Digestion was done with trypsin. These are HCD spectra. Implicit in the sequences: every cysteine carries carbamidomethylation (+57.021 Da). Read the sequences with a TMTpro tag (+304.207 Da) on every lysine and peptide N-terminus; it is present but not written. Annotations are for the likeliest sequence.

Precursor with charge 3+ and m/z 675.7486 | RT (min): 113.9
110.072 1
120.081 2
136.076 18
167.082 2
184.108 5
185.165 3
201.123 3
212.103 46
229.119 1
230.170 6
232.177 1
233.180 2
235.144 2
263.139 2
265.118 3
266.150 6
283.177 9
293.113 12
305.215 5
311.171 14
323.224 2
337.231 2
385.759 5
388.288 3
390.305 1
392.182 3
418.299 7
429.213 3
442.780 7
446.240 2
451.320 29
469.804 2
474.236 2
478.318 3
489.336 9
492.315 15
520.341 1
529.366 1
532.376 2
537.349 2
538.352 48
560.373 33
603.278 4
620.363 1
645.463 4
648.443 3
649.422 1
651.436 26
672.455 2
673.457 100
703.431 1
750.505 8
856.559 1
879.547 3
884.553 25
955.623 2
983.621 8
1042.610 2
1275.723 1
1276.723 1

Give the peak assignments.
| m/z | ion |
|---|---|
| 451.320 | y_1 +K |
| 538.352 | y_2 +S |
| 651.436 | y_3 +I |
| 750.505 | y_4 +V |
| 879.547 | y_5 +E |
| 1042.610 | y_6 +Y |
| 418.299 | b_1 +L |
| 489.336 | b_2 +A |
| 560.373 | b_3 +A |
| 673.457 | b_4 +L |
| 884.553 | b_6 +PN |
| 983.621 | b_7 +V |
| 1275.723 | b_9 +YE |
| 520.341 | y_2-H2O |
| 390.305 | a_1 |
| 532.376 | a_3 |
| 645.463 | a_4 |
| 856.559 | a_6 |
| 955.623 | a_7 |
| 184.108 | internal PN-CO |
| 201.123 | internal IS |
| 212.103 | internal PN |
| 229.119 | internal EV |
| 235.144 | internal VY-CO |
| 263.139 | internal VY |
| 265.118 | internal YE-CO |
| 293.113 | internal YE |
| 311.171 | internal PNV |
| 392.182 | internal VYE |
| 474.236 | internal PNVY |
| 603.278 | internal PNVYE |
| 136.076 | immonium Y |
| 305.215 | tag ion |
| 1276.723 | b_9 M+1 |

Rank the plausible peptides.
LAALPNVYEVISK
Conf.: 0.99

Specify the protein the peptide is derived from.
DNA replication licensing factor MCM5 (MCM5, P33992, Homo sapiens), residues 325 to 337.